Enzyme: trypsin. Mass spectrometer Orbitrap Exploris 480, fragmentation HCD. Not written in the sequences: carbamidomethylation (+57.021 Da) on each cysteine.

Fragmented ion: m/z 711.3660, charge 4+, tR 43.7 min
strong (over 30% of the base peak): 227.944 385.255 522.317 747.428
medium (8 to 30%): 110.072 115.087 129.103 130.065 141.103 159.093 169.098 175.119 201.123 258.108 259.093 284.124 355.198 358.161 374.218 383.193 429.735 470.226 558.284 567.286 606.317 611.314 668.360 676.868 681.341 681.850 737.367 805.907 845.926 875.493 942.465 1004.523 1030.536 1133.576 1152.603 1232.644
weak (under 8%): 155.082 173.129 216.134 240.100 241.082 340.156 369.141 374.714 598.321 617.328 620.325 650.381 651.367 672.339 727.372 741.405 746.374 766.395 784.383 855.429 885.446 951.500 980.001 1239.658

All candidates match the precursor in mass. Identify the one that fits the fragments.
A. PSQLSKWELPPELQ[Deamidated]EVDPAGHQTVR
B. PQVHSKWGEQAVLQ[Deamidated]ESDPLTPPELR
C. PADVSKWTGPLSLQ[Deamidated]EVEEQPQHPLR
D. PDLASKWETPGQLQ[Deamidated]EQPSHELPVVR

Option C: PADVSKWTGPLSLQ[Deamidated]EVEEQPQHPLR. Ion matches (b and y): 1 for A, 1 for B, 26 for C and 1 for D.

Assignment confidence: 0.98
What each peak is: y(1) +R (175.119), y(3) +PL (385.255), y(4) +H (522.317), y(5) +Q (650.381), y(6) +P (747.428), y(6) 2+ (374.218), y(7) +Q (875.493), y(8) +E (1004.523), y(9) +E (1133.576), y(9) 2+ (567.286), y(10) +V (1232.644), y(11) 2+ +E (681.341), y(14) 2+ +SLQ[Deamidated] (845.926), b(2) +PA (169.098), b(3) +D (284.124), b(4) +V (383.193), b(5) +S (470.226), b(6) +K (598.321), b(8) +WT (885.446), b(9) +G (942.465), b(11) +PL (1152.603), b(12) +S (1239.658), b(12) 2+ (620.325), b(13) 2+ +L (676.868), b(15) 2+ +Q[Deamidated]E (805.907), b(16) 2+ +V (855.429), y(7)-NH3 2+ (429.735), y(9)-H2O 2+ (558.284), y(11)-H2O 2+ (672.339), b(7)-H2O (766.395), b(12)-H2O 2+ (611.314), b(13)-NH3 2+ (668.360), a(2) (141.103), a(4) (355.198), internal GP (155.082), internal LS-CO (173.129), internal LS (201.123), internal SK (216.134), internal EQ-H2O (240.100), internal Q[Deamidated]E-H2O (241.082), internal EQ (258.108), internal Q[Deamidated]E (259.093), internal Q[Deamidated]EV (358.161), imm H (110.072), imm W (159.093)